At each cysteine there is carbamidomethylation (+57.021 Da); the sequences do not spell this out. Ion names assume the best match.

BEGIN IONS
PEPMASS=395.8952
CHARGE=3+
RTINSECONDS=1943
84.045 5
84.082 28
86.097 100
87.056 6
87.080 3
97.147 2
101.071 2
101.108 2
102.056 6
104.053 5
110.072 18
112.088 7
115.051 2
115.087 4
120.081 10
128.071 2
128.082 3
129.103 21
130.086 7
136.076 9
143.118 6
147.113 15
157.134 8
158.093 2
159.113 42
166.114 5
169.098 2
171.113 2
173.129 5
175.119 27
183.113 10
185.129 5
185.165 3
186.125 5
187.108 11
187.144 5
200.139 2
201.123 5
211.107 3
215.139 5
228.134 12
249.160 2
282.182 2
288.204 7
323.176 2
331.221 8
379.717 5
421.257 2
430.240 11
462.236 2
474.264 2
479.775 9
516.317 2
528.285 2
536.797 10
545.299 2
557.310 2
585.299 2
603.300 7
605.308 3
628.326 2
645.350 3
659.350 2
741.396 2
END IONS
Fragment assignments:
mz,ion
86.097,Imm-L/I
87.056,Imm-N
112.088,Imm-R-NH3
158.093,y1-NH3
166.114,y2²⁺
175.119,y1
200.139,a2
211.107,b2-NH3
228.134,b2
323.176,y6²⁺
331.221,y2
379.717,y7²⁺
430.240,y8²⁺
479.775,y9²⁺
528.285,y10-NH3²⁺
536.797,y10²⁺
645.350,y6
741.396,y7-NH3
Top candidate: LNVTLGAADRR - 99%
Molecular formula: C49H88N18O16
Theoretical neutral mass: 1184.6626 Da
Precursor mass error: +1.0 ppm
Explained intensity: 42%
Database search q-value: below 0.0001
Protein match: histidine kinase (Pden_3938, A1B910)
Residues: 71-81
Neutral mass: 1184.664 Da
Order not fixed by the main ion series: G6-D9

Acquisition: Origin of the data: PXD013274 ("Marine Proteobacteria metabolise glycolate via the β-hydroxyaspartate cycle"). The material is from Paracoccus denitrificans PD1222. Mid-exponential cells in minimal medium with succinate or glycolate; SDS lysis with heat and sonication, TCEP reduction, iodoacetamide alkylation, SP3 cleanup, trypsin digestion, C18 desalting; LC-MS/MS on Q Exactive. Proteins were proteolysed with trypsin. Measured on Q Exactive.